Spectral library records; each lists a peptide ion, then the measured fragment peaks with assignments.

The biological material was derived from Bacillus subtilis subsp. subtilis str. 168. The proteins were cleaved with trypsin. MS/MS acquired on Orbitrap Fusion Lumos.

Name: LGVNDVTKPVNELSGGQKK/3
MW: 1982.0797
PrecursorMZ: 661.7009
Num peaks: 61
122.529 4
129.102 30 y1-H2O
143.118 6 a2
145.976 5
147.113 7 y1
147.422 5
153.079 6
171.113 9 b2
171.894 6
178.279 100
178.284 10
189.885 6
230.149 13 int(TK)
235.842 6
277.654 7
282.441 7
307.213 7
329.146 7 int(VND)
378.540 7
405.352 8
429.092 8
517.308 11 y5
571.976 10 y16^3
572.310 12 y16^3+i
578.819 22 y11^2
590.951 9
598.321 10 b6
604.341 54 y6
604.999 12 y17^3
605.667 14
624.006 18 y18^3
630.347 8
630.842 11
634.343 7
642.807 8
642.866 15 y12^2
656.026 30 prec-NH3^3
656.308 8
693.390 40 y13^2
742.924 31 y14^2
800.438 35 y15^2
808.843 11
809.344 27
846.469 10 y8
848.946 12 y16-NH3^2
857.459 66 y16^2
906.994 9 y17^2
907.792 8
917.876 9
935.505 27 y18^2
936.006 35 y18^2+i
972.308 10
1012.252 9
1100.680 8
1156.630 26 y11
1293.288 8
1311.315 8
1377.721 8
1794.388 10
1962.795 8
1981.696 8
Posterior probability: 0.99

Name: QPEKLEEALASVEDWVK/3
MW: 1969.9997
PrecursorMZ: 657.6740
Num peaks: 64
120.081 4
129.102 5 y1-H2O
133.330 3
134.827 3
136.163 3
145.297 3
147.113 8 y1
149.686 4
154.175 4
159.076 3 int(AS)
159.113 5
161.353 4
163.645 3
167.479 3
172.244 4
177.678 4
178.280 96
182.750 4
182.768 4
185.128 5 int(AL)
193.221 4
203.356 4
208.994 4
229.100 4
246.181 5 y2
252.530 4
258.732 4
265.847 4
306.856 4
339.110 4
419.704 6
432.261 7 y3
439.534 5
454.722 10 b8-NH3^2
497.277 6
510.772 8 b9-H2O^2
511.264 11 b9-NH3^2
523.779 8 y9^2
532.294 6
546.291 11 b10-H2O^2
546.785 4 b10-NH3^2
547.288 13 y4
550.342 5
555.296 7 b10^2
579.314 9 b5-NH3
580.800 4
645.668 6
645.725 5
646.000 13
651.671 100 prec-H2O^3
671.575 6
676.330 31 y5
775.399 21 y6
800.640 5
837.399 11 b7-NH3
862.432 61 y7
908.437 30 b8-NH3
915.458 6 y8-H2O
933.469 50 y8
1021.523 10 b9-NH3
1046.553 8 y9
1052.062 6
1258.468 5
1493.103 6
Posterior probability: 0.99

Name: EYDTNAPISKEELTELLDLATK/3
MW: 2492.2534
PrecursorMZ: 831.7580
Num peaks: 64
178.278 30
178.283 62
227.103 7
247.108 12
248.160 18 y2
265.118 36 a2
275.103 11 b2-H2O
293.113 12 b2
319.198 19 y3
355.070 9
390.130 16 b3-H2O
408.140 8 b3
426.271 8 int(PISK)
432.281 19 y4
473.167 8
491.177 15 b4-H2O
502.288 10 y9^2
547.309 48 y5
605.221 8 b5-H2O
660.393 45 y6
676.257 53 b6-H2O
680.809 7
684.356 12 int(PISKEE)
689.312 13 b12^2
694.268 23 b6
739.874 6
745.852 15 b13^2
751.918 7 y13^2
773.477 54 y7
775.395 25
778.865 7
783.401 9
787.372 10 b14-H2O^2
795.435 17 y14^2
796.879 10
797.440 15
817.940 10
819.750 20
820.418 14
825.755 16 prec-H2O^3
826.088 40 prec-NH3^3
842.888 17
851.893 11 b15-H2O^2
860.899 21 b15^2
891.498 14 y16-H2O^2
898.485 10
900.504 100 y16^2
902.519 47 y8
917.441 11 b16^2
936.022 22 y17^2
964.981 6 b17-H2O^2
973.984 10 b17^2
993.044 25 y18^2
1003.566 69 y9
1043.567 16 y19^2
1044.068 26 y19^2+i
1092.074 9 y20-H2O^2
1101.080 39 y20^2
1116.650 23 y10
1124.057 9
1245.693 7 y11
1359.606 15 b12-H2O
1374.735 17 y12
1377.618 6 b12
Posterior probability: 0.99

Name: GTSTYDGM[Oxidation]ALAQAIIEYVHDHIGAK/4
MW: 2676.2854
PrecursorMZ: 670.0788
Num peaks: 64
159.077 13 b2
178.279 100
178.284 55
200.103 7
223.155 11
292.261 8
302.098 8
329.146 9 b4-H2O
339.959 7
344.146 8
358.067 7
398.715 11
428.214 8
430.090 9
432.088 10
444.188 10
450.674 8
503.746 7
556.300 10
614.283 8
626.310 9
631.061 11
637.674 8
640.340 10 y6
641.334 36 y11^2
642.281 9
652.333 7
656.823 9
661.074 15
661.323 34
661.574 16
665.828 14 prec-NH3^4
666.077 16 prec-NH3^4+i
675.037 7
695.386 7
697.875 21 y12^2
698.377 31 y12^2+i
723.363 12 y20^3
724.034 9
733.393 27 y13^2
733.895 38 y13^2+i
777.721 17 y21^3
778.388 33
789.411 15
797.422 58 y14^2
812.067 8
832.941 73 y15^2
840.745 11
841.415 13
860.573 8
864.325 7
885.968 7
889.985 12
900.340 14 b9
925.000 11 y17^2
925.503 17 y17^2+i
974.509 8
1090.525 9
1104.476 7
1154.423 7
1168.573 10 y10
1180.446 8
1593.263 7
1969.609 8
Posterior probability: 0.99